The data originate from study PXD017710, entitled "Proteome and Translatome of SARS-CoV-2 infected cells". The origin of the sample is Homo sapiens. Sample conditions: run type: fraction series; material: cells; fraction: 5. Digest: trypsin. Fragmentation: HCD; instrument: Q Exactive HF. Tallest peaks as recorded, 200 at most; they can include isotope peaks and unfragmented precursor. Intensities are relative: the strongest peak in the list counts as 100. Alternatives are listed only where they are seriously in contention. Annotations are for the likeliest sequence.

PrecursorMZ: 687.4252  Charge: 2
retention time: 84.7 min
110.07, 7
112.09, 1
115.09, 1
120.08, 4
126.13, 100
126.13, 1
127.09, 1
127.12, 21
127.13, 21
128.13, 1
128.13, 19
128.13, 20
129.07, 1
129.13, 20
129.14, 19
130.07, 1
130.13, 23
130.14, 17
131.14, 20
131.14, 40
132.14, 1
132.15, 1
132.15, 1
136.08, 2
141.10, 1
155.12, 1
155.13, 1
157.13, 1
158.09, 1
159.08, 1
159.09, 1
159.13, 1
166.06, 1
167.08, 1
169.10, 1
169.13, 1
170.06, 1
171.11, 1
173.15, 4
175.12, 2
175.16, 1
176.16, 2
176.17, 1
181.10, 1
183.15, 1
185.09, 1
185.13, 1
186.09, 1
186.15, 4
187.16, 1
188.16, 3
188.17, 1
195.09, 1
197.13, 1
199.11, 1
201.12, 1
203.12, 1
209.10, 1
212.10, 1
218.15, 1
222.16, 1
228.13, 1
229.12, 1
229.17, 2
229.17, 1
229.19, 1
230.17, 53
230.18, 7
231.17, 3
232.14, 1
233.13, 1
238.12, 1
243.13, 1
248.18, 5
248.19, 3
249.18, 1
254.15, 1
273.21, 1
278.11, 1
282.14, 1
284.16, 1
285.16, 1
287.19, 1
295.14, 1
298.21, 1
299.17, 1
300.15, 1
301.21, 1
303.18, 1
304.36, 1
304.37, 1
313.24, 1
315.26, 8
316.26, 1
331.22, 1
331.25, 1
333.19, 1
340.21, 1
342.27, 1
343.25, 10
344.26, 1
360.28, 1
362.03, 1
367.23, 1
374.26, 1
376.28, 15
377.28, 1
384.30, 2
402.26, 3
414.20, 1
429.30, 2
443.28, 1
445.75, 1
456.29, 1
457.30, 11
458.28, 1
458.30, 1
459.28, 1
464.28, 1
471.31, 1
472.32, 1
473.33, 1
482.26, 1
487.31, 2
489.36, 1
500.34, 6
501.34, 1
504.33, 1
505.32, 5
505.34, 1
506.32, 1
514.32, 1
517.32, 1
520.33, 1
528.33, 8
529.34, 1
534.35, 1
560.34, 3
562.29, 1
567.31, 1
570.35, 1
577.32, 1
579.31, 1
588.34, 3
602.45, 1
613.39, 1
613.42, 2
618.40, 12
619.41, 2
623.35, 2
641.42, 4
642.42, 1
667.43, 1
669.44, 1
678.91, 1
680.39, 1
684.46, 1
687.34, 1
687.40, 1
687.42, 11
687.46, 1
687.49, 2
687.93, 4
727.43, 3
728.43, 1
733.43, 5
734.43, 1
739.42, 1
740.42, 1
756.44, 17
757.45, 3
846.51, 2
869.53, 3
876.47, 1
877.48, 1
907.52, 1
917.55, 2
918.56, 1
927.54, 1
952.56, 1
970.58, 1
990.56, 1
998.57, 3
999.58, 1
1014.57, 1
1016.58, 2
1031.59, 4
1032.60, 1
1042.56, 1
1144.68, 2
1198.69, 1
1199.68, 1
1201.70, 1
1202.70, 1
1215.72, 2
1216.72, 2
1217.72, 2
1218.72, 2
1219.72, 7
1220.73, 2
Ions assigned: 376.28 y1 +K(tmt), 505.32 y2 +E, 618.40 y3 +L, 733.43 y4 +D, 846.51 y5 +L, 917.55 y6 +A, 459.28 y6^2, 1031.59 y7 +N, 343.25 b1 +(tmt)-L, 457.30 b2 +N, 528.33 b3 +A, 641.42 b4 +L, 756.44 b5 +D, 869.53 b6 +L, 998.57 b7 +E, 487.31 y2-H2O, 1014.57 y7-NH3, 739.42 b5-NH3, 315.26 a1, 429.30 a2, 500.34 a3, 613.42 a4, 970.58 a7, 678.91 parent-NH3^2, 687.42 parent^2, 157.13 internal-AL-CO, 158.09 internal-NA-CO, 185.13 internal-AL, 186.09 internal-NA, 201.12 internal-LD-CO, 229.12 internal-LD, 243.13 internal-LE, 299.17 internal-NAL, 300.15 internal-ALD, 414.20 internal-NALD, 230.17 cleaved tag, 126.13 tag reporter, 126.13 tag reporter, 127.12 tag reporter, 127.13 tag reporter, 128.13 tag reporter, 128.13 tag reporter, 128.13 tag reporter, 129.13 tag reporter, 129.14 tag reporter, 130.13 tag reporter, 130.14 tag reporter, 131.14 tag reporter, 131.14 tag reporter, 132.14 tag reporter 13C, 132.15 tag reporter 13C, 231.17 cleaved tag 13C, 316.26 a1 13C, 344.26 b1 13C, 377.28 y1 13C, 458.30 b2 13C, 501.34 a3 13C, 506.32 y2 13C, 529.34 b3 13C, 619.41 y3 13C, 642.42 b4 13C, 687.93 parent^2 13C, 734.43 y4 13C, 740.42 b5-NH3 13C, 757.45 b5 13C, 918.56 y6 13C, 999.58 b7 13C, 1032.60 y7 13C
Candidate peptides:
* (tmt)-LNALDLEK(tmt) (confident)
Precursor mass error: +2.0 ppm | Matched intensity: 79% | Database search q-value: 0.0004 | Protein match: Eukaryotic elongation factor 2 kinase (EEF2K, O00418) | Residues: 509-516 | Neutral mass: 1372.836 Da | Order taken from the database: none